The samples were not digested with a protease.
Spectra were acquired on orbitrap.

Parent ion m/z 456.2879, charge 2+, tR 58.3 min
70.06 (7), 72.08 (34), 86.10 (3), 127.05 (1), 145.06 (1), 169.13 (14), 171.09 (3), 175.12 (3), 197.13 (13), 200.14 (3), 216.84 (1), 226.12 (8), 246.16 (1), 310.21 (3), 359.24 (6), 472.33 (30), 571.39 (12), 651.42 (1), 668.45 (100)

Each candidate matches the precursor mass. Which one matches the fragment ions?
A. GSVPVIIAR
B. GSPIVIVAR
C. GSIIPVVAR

A

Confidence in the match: 0.99
Ions assigned:
imm(V): 72.08
imm(L/I): 86.10
b2-H2O: 127.05
b2: 145.06
int(VP-CO): 169.13
y1: 175.12
int(VP): 197.13
b3-H2O: 226.12
y2: 246.16
int(PVI): 310.21
y3: 359.24
y4: 472.33
y5: 571.39
y6-NH3: 651.42
y6: 668.45